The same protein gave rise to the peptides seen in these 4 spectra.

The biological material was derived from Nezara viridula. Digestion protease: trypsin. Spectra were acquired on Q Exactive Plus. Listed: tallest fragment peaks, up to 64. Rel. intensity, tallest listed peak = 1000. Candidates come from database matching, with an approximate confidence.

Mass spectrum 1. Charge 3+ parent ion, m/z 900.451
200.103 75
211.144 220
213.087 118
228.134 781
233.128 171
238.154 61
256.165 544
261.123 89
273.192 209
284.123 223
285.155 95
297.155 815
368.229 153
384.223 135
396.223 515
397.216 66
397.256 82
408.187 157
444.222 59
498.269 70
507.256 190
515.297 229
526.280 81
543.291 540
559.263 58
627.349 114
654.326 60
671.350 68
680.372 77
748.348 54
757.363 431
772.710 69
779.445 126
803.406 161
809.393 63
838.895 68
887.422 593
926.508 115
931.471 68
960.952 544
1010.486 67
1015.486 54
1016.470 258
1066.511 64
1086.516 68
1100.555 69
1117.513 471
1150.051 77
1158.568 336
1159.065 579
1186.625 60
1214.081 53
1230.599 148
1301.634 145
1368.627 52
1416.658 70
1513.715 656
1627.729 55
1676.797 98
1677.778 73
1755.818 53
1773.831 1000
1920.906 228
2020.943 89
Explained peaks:
200.10	internal AQ
213.09	internal PD
228.13	internal VQ
233.13	internal PY-CO
238.15	b3-H2O
256.17	b3
261.12	internal PY
284.12	internal PDA
297.16	internal QPA
384.22	b4
396.22	internal VQPA
397.26	y3
444.22	y7^2+
507.26	internal VFPY
543.29	internal PAQVF
559.26	y9^2+
627.35	y5
680.37	b7
748.35	y13-H2O^2+
757.36	y13^2+
779.45	b8
838.90	y14^2+
887.42	y7
926.51	b9
960.95	y16^2+
1010.49	y17^2+
1016.47	y8
1117.51	y9
1150.05	y20-NH3^2+
1158.57	y20^2+
1159.07	y20^2+ isotope
1186.63	b11
1214.08	y21-NH3^2+
1230.60	y10
1301.63	y11
1416.66	y12
1513.72	y13
1676.80	y14
1755.82	y15-H2O
1773.83	y15
1920.91	y16
Putative peptide: GVVQPAQVFPYPDALTEEMTEHLK
Confidence: very high, 99%

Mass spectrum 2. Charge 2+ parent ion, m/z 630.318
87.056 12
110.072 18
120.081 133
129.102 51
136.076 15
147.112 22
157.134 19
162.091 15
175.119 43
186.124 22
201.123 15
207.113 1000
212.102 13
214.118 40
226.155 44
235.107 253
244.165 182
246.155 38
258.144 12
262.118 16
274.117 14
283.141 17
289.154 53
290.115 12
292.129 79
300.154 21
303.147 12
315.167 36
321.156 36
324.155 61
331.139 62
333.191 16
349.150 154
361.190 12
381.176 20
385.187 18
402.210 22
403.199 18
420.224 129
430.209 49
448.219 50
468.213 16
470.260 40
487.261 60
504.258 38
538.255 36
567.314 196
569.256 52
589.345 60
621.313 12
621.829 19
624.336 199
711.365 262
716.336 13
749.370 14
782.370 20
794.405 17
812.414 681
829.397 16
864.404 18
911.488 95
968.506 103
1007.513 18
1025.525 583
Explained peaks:
120.08	Imm-F
129.10	y1-H2O
147.11	y1
201.12	internal VT
207.11	a2
214.12	internal GGV
226.16	y2-H2O
235.11	b2
244.17	y2
258.14	internal GVT
262.12	internal FGG
274.12	b3-H2O
292.13	b3
315.17	internal GGVT
321.16	a4
324.16	internal PPE
331.14	b4-H2O
349.15	b4
381.18	internal GPPE
420.22	a5
430.21	b5-H2O
448.22	b5
470.26	y4
504.26	y11-H2O^2+
567.31	y5
621.31	parent-H2O^2+
624.34	y6
711.37	y7
794.41	y8-H2O
812.41	y8
911.49	y9
968.51	y10
1007.51	y11-H2O
1025.53	y11
Putative peptide: SFGGVTSGPPEPK
Confidence: very high, 99%

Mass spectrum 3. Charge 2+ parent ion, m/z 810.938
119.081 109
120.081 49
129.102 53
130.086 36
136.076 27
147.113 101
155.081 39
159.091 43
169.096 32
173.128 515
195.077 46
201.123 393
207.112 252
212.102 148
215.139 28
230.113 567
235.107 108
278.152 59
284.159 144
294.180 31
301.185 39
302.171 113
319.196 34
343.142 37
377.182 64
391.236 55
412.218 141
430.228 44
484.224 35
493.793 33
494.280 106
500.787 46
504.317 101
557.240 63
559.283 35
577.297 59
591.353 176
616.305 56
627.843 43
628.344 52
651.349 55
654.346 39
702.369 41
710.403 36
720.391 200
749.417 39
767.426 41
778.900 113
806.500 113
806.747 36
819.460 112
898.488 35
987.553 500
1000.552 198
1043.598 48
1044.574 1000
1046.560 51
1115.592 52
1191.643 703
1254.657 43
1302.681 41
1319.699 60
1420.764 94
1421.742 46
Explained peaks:
120.08	Imm-F
129.10	y1-H2O
130.09	y1-NH3
147.11	y1
155.08	internal GP
169.10	internal PA
173.13	a2
201.12	b2
212.10	internal TQ-H2O
215.14	internal IT
230.11	internal TQ
278.15	y2
284.16	b3-H2O
302.17	b3
377.18	internal TQF
391.24	y3
412.22	b4-H2O
430.23	b4
494.28	y9^2+
504.32	y4
559.28	b5-H2O
577.30	b5
591.35	y5
616.31	b6-H2O
651.35	y12-H2O^2+
702.37	y13-NH3^2+
720.39	y6
767.43	y14^2+
819.46	y7
987.55	y9
1044.57	y10
1191.64	y11
1302.68	y12-NH3
1319.70	y12
Putative peptide: SITQFGPAVESLLMK
Confidence: very high, 99%

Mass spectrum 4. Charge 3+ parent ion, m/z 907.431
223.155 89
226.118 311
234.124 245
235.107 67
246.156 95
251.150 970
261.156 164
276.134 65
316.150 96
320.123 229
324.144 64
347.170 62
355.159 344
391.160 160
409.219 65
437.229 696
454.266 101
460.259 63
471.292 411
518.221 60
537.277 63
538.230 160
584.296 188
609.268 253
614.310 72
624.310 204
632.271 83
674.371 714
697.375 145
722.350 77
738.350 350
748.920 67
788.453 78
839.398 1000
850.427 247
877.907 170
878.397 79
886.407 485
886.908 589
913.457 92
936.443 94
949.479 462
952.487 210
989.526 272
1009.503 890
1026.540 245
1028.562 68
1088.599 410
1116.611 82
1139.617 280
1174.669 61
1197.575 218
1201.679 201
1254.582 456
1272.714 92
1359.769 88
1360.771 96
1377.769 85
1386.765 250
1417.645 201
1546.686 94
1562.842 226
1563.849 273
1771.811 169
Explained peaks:
226.12	internal PQ
235.11	a2
246.16	y2
276.13	internal FGA
320.12	b3
347.17	internal GAFA
355.16	internal PQE
391.16	b4
409.22	y3
518.22	internal PQEY
537.28	y4
538.23	b5
609.27	b6
624.31	y5
632.27	internal PQEYGG
722.35	b7
738.35	y6
839.40	y7
886.41	y16^2+
886.91	y16^2+ isotope
949.48	b9
952.49	y8
1009.50	y9
1197.58	y11
1254.58	y12
1417.65	y13
1546.69	y14
1771.81	y16
Putative peptide: DFGAFALQVPQEYGGMGITNSQYAR
Confidence: very high, 99%
Probable second peptide in the scan: VTDINAIVSNLATDAVAK/2 at m/z 908.00, with b3 316.15, b6 614.31, y8 788.45, y10 989.53, y11 1088.60, y12 1201.68, y13 1272.71, y14 1386.77

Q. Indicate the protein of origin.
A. Very long-chain specific acyl-CoA dehydrogenase, mitochondrial (NEZAVI_LOCUS13486, A0A9P0HNC6).

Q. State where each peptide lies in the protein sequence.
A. GVVQPAQVFPYPDALTEEMTEHLK (58-81), DFGAFALQVPQEYGGMGITNSQYAR (116-140), SFGGVTSGPPEPK (265-277), SITQFGPAVESLLMK (517-531).

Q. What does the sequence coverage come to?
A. The sequence coverage is 77 of 632 residues, equal to 12%.